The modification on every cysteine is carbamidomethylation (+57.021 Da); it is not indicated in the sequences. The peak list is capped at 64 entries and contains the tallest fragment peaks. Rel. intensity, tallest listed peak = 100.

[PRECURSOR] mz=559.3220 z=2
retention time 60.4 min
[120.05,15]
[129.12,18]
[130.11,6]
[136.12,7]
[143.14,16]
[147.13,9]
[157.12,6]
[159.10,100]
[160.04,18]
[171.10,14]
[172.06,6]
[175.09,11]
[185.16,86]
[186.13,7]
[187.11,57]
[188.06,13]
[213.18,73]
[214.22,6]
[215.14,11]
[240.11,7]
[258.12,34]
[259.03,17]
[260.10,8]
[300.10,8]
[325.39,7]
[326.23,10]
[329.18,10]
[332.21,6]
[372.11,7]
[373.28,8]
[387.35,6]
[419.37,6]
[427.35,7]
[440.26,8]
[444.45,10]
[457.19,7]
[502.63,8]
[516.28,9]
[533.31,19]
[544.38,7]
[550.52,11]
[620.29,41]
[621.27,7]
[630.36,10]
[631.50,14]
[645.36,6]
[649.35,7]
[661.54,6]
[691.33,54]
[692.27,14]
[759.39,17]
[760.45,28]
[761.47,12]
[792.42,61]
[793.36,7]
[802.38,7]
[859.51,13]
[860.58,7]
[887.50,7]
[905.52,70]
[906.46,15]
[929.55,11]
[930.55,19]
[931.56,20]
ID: IVLTASGGPFR 99%
Mods: none
Chemical formula: C51H84N14O14
Theoretical neutral mass: 1116.6291 Da
Error: +0.3 ppm
Backbone bonds with an ion: 7 of 10
From protein: 1-deoxy-D-xylulose 5-phosphate reductoisomerase (dxr, A0A147J014)
Location: 168-178
Measured neutral mass: 1116.629 Da
Explained peaks: y_1 175.09, y_3 419.37, y_5 533.31, y_6 620.29, y_7 691.33, y_8 792.42, y_9 905.52, b_2 213.18, b_3 326.23, b_4 427.35, y_1-H2O 157.12, y_5-NH3 516.28, y_9-H2O 887.50, y_9-H2O++ 444.45, a_2 185.16, parent-H2O++ 550.52, imm F 120.05, y_6 isotope 621.27, y_7 isotope 692.27, y_8 isotope 793.36, y_9 isotope 906.46

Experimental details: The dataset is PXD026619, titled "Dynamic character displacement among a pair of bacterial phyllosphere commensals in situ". The study's record names Rhizobium sp. Leaf68 and Sphingomonas sp. Leaf257. The protease here was trypsin. How were the spectra acquired? On Orbitrap Fusion, using HCD. Fragments were measured at unit resolution, so match them within 0.5 m/z.